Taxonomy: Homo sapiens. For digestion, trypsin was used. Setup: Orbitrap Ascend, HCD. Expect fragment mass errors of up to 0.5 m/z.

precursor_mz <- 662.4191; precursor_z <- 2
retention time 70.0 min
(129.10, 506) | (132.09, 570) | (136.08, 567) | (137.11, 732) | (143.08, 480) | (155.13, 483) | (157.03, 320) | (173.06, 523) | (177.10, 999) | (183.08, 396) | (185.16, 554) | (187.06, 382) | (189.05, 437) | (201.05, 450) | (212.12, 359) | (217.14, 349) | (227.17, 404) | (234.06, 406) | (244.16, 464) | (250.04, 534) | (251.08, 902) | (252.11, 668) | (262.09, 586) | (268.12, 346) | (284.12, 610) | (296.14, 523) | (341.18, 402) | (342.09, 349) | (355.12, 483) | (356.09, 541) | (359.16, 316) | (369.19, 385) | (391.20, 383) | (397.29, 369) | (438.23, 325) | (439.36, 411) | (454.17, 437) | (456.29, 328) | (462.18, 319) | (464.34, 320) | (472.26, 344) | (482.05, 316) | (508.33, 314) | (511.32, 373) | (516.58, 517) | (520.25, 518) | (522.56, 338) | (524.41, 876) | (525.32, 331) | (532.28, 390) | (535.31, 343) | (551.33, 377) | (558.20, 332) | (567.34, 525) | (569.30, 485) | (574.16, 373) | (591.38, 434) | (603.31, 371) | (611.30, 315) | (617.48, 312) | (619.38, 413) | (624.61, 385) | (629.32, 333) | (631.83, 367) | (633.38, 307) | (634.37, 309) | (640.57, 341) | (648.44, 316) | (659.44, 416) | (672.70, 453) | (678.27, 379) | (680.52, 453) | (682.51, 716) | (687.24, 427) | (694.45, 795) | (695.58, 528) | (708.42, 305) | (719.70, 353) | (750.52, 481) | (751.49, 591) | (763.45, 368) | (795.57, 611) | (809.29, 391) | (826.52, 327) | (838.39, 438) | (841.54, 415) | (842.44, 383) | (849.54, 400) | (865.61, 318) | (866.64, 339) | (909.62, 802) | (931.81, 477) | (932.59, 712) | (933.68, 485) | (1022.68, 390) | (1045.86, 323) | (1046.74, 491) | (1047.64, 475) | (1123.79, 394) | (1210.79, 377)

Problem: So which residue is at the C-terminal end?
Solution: Lysine [K].

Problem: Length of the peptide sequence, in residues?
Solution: The peptide is 12 residues long.

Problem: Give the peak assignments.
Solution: 155.13 y(1) +K(+8.01), 268.12 y(2) +L, 369.19 y(3) +T, 456.29 y(4) +S, 569.30 y(5) +L, 682.51 y(6) +L, 795.57 y(7) +I, 909.62 y(8) +N, 1022.68 y(9) +I, 1123.79 y(10) +T, 1210.79 y(11) +S, 201.05 b(2) +IS, 173.06 a(2)

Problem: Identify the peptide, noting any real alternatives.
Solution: ISTINILLSTLK(+8.01)
Confidence: 0.99

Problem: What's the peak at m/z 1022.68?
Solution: That's y(9) at m/z 1022.68, in other words the last 9 residues (INILLSTLK), charge 1+.

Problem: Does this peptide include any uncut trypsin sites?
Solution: No site was missed.

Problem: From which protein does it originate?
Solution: Nucleolar pre-ribosomal-associated protein 1 (URB1, O60287), residues 237 to 248.

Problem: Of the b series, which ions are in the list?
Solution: b2.